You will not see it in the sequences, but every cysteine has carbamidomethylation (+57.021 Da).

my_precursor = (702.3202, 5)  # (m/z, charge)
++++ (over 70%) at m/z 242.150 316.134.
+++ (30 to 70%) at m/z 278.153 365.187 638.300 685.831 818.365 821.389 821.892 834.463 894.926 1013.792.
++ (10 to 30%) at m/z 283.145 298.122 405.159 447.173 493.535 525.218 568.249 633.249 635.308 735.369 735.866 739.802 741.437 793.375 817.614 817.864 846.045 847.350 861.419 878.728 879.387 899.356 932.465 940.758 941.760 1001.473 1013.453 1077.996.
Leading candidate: QIPMSMWVDHQHNDFGDVTFNRVDLCSMK - 99%
PTMs: only the fixed ones | Calculated monoisotopic mass: 3506.5628 Da | Mass error: +0.5 ppm | Explained intensity: 66% | From protein: A-kinase anchor protein 7-like phosphoesterase domain-containing protein (LtaPh_3207000, A0A640KNW8) | Neutral mass: 3506.565 Da | Order not fixed by the main ion series: Q1-I2, P3-M4, S5-M6, V8-Q11, H12-D14, G16-D17, F20-D24, M28-K29
Identified fragments: b2 = 242.15 | internal PMS = 316.13 | y5 = 638.30 | y25+++ 13C = 1013.79 | y14++ 13C = 821.89 | y11++ = 685.83 | y14++ = 821.39 | y15++ = 894.93 | y2 = 278.15 | y3 = 365.19 | internal PMSM = 447.17 | y22+++ = 878.73 | y25+++ = 1013.45 | y12++ 13C = 735.87 | internal PMSMW = 633.25 | y18++ = 1078.00 | y12++ = 735.37 | internal SMW = 405.16 | y10++ = 635.31 | internal PMS-H2O = 298.12 | y23+++ = 940.76 | y4 = 525.22

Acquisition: Species listed for the study: Leishmania tarentolae and Trypanosoma cruzi cruzi. The proteins were cleaved with trypsin. MS instrument: Q Exactive | fragmentation: HCD.